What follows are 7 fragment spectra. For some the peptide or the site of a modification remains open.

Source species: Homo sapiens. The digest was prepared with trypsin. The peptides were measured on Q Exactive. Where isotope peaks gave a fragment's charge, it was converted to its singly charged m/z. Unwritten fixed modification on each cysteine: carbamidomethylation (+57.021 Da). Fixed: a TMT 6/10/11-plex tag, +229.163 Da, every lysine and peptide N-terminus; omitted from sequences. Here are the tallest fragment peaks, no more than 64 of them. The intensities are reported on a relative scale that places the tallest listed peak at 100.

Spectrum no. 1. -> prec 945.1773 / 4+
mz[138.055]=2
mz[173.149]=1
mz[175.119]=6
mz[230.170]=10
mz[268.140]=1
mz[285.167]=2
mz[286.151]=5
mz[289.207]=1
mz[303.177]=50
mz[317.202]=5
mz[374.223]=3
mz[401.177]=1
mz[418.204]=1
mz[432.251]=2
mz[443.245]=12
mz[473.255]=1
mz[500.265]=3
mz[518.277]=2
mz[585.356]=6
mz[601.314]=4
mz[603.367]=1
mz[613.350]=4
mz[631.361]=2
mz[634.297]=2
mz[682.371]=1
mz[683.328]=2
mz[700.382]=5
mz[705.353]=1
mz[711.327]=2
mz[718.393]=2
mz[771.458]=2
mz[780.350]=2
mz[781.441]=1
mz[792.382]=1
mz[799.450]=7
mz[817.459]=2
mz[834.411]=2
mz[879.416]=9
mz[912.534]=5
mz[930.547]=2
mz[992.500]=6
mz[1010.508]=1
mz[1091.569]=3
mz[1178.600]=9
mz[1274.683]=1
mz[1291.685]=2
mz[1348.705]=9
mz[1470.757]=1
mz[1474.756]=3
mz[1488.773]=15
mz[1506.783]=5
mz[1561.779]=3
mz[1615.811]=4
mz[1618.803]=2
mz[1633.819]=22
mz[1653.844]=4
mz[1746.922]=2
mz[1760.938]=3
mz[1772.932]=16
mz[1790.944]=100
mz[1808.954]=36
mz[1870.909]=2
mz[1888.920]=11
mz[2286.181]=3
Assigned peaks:
y1 +R 175.12
y5 634.30
y7 +SL 834.41
y20 2286.18
b1 +S 317.20
b3-H3PO4 473.26
b4-H3PO4 601.31
a1 289.21
tag ion 230.17
Sequences that fit:
* SSS(ph)QPSSCCSDPSKPGGNVEGATQSLAEQMR 25%
* SS(ph)SQPSSCCSDPSKPGGNVEGATQSLAEQMR 10%
* SSSQPS(ph)SCCSDPSKPGGNVEGATQSLAEQMR 5%
* SSSQPSS(ph)CCSDPSKPGGNVEGATQSLAEQMR 5%
The site of the modification is ambiguous.

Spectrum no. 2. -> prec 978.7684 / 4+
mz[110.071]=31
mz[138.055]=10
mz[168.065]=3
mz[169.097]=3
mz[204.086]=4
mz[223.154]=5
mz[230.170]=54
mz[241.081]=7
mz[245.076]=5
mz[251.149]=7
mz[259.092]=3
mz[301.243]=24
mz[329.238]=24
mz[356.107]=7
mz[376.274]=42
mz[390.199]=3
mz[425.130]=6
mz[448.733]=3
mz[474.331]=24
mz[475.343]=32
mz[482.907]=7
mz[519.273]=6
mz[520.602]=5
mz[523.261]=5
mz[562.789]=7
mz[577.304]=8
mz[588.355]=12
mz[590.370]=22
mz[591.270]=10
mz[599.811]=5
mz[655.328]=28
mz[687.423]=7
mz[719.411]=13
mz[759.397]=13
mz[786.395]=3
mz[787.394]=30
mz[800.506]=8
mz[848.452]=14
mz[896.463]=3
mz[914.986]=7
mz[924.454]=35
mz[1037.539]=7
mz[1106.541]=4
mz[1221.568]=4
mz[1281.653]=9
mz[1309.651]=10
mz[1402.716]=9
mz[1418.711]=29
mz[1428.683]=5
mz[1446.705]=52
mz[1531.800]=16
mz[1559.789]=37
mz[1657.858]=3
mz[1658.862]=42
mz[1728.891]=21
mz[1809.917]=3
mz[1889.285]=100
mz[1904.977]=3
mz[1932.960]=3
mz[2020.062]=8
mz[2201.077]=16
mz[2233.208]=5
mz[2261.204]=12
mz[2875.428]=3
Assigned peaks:
y1 +K 376.27
y3 +DP 588.36
y4 +V 687.42
y5 +L 800.51
b1 +V 329.24
b16 1809.92
b18 +PL 2020.06
b21 +IGA 2261.20
b11-H2O 1309.65
b16-H2O++ 896.46
a1 301.24
a21 2233.21
imm. H 110.07
tag ion 230.17
Sequences that fit:
* VPAQESQDVSGSRPAAPLIGAPANSEDTHLVDPK 60%

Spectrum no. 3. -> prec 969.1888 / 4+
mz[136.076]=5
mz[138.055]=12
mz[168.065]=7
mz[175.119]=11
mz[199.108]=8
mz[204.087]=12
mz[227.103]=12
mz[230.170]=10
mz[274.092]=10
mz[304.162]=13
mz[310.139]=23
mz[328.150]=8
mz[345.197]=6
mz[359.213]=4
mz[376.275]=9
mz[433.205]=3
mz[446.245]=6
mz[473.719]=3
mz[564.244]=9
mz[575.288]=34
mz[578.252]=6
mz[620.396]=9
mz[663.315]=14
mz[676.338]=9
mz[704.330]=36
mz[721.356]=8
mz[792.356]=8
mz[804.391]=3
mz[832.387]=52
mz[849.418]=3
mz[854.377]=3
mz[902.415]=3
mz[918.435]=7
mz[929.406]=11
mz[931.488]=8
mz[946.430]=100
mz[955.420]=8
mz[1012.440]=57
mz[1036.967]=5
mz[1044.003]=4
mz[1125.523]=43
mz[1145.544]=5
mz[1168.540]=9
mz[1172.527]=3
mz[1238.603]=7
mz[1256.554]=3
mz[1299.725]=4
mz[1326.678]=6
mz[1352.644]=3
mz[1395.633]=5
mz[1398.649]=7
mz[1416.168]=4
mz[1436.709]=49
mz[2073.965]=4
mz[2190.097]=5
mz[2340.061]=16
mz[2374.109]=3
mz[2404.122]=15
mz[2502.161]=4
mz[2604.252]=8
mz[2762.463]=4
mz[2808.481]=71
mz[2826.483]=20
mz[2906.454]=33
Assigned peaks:
y1 +R 175.12
y2 +E 304.16
y3 +E 433.21
y4 +M 564.24
y5 +V 663.32
y6 +E 792.36
y7 +Y 955.42
y8 +G 1012.44
y9 +L 1125.52
y10 +I 1238.60
y12 +PT 1436.71
b1 +D 345.20
b2 +T 446.25
b3 +E 575.29
b4 +E 704.33
b5 +Q 832.39
b6 +N 946.43
b8 +PE 1172.53
b15++ 1036.97
y19-H3PO4++ 1145.54
y20-H3PO4 2404.12
y22-H3PO4 2604.25
b6-NH3 929.41
b9-NH3 1256.55
b18-H3PO4 2340.06
a4 676.34
a5 804.39
a6 918.44
internal-PT 199.11
internal-PE 227.10
internal-PET-H2O 310.14
internal-PET 328.15
imm. Y 136.08
tag ion 230.17
Sequences that fit:
* DTEEQNPETVNWEDRPST(ph)PTILGYEVMEER 75%
* DTEEQNPETVNWEDRPS(ph)TPTILGYEVMEER 20%
The site of the modification is ambiguous.
Organism: Homo sapiens

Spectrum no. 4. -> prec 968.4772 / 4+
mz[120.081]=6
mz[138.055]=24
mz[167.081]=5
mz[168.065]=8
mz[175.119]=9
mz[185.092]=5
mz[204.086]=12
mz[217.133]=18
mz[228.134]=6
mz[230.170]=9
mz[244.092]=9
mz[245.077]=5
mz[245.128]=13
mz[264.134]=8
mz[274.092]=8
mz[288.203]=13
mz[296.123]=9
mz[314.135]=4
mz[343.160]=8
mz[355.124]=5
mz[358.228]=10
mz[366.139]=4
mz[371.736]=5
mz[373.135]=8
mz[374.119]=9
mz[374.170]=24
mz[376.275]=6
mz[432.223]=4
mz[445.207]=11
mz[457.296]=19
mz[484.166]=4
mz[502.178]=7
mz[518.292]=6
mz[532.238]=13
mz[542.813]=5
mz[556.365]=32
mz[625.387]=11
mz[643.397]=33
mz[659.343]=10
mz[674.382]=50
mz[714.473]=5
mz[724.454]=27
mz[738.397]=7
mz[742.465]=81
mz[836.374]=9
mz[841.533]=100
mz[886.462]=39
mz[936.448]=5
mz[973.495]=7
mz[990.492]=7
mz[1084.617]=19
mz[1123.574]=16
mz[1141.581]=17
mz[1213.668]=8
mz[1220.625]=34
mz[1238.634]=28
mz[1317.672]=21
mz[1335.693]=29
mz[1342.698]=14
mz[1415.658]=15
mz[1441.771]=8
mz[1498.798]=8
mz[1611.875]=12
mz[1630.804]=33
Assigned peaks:
y1 +R 175.12
y2 +I 288.20
y4 +TE 518.29
y6 +GV 674.38
y8 +PD 886.46
y9 +S 973.50
y11 +PA 1141.58
y12 +P 1238.63
y13 +P 1335.69
b1 +Q 358.23
b2 +V 457.30
b3 +V 556.37
b4 +S 643.40
b5 +V 742.47
b6 +V 841.53
b8 +QD 1084.62
b9 +E 1213.67
b10 +E 1342.70
b11 +V 1441.77
b12 +G 1498.80
b13 +L 1611.88
y11-H2O 1123.57
y12-H2O 1220.63
y13-H2O 1317.67
y13-H2O++ 659.34
y16-H3PO4 1630.80
b4-H2O 625.39
b5-H2O 724.45
a5 714.47
internal-SP-H2O 167.08
internal-SP 185.09
internal-PF-CO 217.13
internal-VQ 228.13
internal-QD 244.09
internal-DE 245.08
internal-PF 245.13
internal-SPE-H2O 296.12
internal-SPE 314.14
internal-VQD 343.16
internal-QDE-H2O 355.12
internal-QDE 373.14
internal-DEE 374.12
internal-PFE 374.17
internal-PFEA 445.21
internal-QDEE 502.18
internal-PFEAS 532.24
imm. F 120.08
tag ion 230.17
Sequences that fit:
* QVVSVVQDEEVGLPFEASPES(ph)PPPASPDGVTEIR 85%
* QVVSVVQDEEVGLPFEAS(ph)PESPPPASPDGVTEIR 10%
The site of the modification is ambiguous.
PTMs: phosphorylation on S21 | Calculated mass: 3869.8815 Da | Organism: Homo sapiens | Order taken from the database: Q7-D8, P14-S21, P24-A25, P27-D28, G29-V30, T31-E32

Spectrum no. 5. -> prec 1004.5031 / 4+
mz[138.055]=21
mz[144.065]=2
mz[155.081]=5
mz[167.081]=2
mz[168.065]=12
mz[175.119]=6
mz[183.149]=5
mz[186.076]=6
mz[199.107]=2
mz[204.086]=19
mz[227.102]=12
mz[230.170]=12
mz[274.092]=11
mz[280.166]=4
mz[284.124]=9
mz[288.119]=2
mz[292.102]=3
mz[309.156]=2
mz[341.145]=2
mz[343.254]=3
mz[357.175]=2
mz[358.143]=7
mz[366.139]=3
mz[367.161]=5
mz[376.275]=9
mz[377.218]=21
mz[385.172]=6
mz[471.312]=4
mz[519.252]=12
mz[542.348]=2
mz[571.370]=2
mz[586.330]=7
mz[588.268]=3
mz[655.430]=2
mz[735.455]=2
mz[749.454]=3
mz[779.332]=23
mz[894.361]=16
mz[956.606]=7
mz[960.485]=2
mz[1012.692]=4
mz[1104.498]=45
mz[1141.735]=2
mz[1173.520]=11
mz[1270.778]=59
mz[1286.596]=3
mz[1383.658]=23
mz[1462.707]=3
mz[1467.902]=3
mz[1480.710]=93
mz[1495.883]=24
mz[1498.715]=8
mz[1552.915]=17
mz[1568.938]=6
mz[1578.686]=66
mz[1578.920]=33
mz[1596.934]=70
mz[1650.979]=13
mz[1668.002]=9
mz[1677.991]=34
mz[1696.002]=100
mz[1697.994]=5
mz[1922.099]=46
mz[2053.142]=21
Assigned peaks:
y1 +R 175.12
y4 +SQE 519.25
y6 +ME 779.33
y7 +D 894.36
y9 +PI 1104.50
y13 1578.69
b1 +L 343.25
b2 +Q 471.31
b3 +A 542.35
b4 +L 655.43
b5 +K 1012.69
b6 +E 1141.74
b6++ 571.37
b7 +E 1270.78
b9 +PQ 1495.88
b10 +T 1596.93
b11 +V 1696.00
b13 +PE 1922.10
b14 +M 2053.14
y10-H3PO4 1173.52
y11-H3PO4 1286.60
y12-H3PO4 1383.66
y13-H3PO4 1480.71
b10-H2O 1578.92
b11-H2O 1677.99
a10 1568.94
a11 1668.00
internal-PG 155.08
internal-TP 199.11
internal-EP 227.10
internal-PGE 284.12
internal-GET 288.12
internal-PEM 358.14
internal-PGET 385.17
tag ion 230.17
Sequences that fit:
* LQALKEEPQTVPEMPGETPPLS(ph)PIDMESQER 99%
PTMs: phosphorylation on S22 | Calculated mass: 4013.9773 Da | Organism: Homo sapiens | Order taken from the database: P8-Q9, P12-E13, P15-T18, P19-S22, P23-I24, M26-E27, S28-E30

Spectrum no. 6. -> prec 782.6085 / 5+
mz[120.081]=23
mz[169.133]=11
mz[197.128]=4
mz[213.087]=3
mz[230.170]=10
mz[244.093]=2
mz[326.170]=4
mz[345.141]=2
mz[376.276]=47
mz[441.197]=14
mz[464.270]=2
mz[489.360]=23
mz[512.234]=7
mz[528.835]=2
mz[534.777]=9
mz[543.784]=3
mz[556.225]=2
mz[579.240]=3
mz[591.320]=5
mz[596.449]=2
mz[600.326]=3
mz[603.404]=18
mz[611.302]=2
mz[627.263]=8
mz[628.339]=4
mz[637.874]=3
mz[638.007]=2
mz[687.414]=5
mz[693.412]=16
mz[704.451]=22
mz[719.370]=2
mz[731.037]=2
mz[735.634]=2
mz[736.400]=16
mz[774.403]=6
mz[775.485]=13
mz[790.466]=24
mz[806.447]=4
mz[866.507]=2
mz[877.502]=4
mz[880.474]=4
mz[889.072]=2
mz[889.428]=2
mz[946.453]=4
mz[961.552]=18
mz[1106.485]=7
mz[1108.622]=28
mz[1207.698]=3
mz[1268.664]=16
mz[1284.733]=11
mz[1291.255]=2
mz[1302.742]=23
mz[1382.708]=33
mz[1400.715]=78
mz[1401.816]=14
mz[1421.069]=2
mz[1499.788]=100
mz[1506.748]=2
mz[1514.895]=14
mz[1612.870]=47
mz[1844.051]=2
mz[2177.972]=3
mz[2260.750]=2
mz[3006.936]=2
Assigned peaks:
y1 +K 376.28
y2 +L 489.36
y3 +N 603.40
y4 +T 704.45
y5 +A 775.49
y7 +GE 961.55
y8 +F 1108.62
y9 +V 1207.70
b6++ 543.78
b7++ +I 600.33
b9 +SN 1400.72
b10 +V 1499.79
b11 +L 1612.87
b12++ +F 880.47
b6-H2O++ 534.78
b7-H2O++ 591.32
b8-H2O 1268.66
b9-H3PO4 1302.74
b9-H2O 1382.71
b10-H3PO4 1401.82
b11-H3PO4 1514.90
internal-PV-CO 169.13
internal-PV 197.13
internal-DP 213.09
internal-QD 244.09
internal-PVE 326.17
internal-TQD 345.14
internal-DPVE 441.20
internal-PVEDA 512.23
internal-PVEDAV 611.30
imm. F 120.08
tag ion 230.17
Sequences that fit:
* KSSTGS(ph)ISNVLFSTQDPVEDAVFGEATNLK 35%
* KSS(ph)TGSISNVLFSTQDPVEDAVFGEATNLK 20%
* KSST(ph)GSISNVLFSTQDPVEDAVFGEATNLK 20%
* KS(ph)STGSISNVLFSTQDPVEDAVFGEATNLK 15%
The site of the modification is ambiguous.
Organism: Homo sapiens

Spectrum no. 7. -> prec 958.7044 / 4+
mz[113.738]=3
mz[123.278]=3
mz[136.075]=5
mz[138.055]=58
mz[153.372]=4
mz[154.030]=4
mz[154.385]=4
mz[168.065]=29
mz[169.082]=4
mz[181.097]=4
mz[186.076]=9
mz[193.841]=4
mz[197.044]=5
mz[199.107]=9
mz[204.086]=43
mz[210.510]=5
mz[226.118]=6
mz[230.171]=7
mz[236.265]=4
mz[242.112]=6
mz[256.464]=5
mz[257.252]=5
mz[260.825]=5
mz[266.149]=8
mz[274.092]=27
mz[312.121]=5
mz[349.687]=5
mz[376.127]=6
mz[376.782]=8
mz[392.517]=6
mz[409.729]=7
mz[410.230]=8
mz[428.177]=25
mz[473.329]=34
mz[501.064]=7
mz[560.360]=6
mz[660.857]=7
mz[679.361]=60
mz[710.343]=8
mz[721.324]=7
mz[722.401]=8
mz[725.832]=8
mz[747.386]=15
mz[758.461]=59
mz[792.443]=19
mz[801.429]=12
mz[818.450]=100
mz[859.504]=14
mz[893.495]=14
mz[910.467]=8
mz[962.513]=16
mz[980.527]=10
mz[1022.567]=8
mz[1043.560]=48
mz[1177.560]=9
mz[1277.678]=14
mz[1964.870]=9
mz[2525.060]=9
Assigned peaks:
y8 818.45
y8++ 409.73
y10 +PQ 1043.56
b4 679.36
b5 +I 792.44
b6 +T 893.50
b7 +S 980.53
y8-NH3 801.43
y13-H2O++ 660.86
b7-H2O 962.51
internal-PGA 226.12
internal-PGS 242.11
internal-PGASD 428.18
imm. Y 136.08
tag ion 230.17
Sequences that fit:
* SSFQITSVTTDY(ph)EGPGSPGASDPPTPQPPTGPPPR 25%
* SSFQITSVTTDYEGPGSPGASDPPT(ph)PQPPTGPPPR 25%
The site of the modification is ambiguous.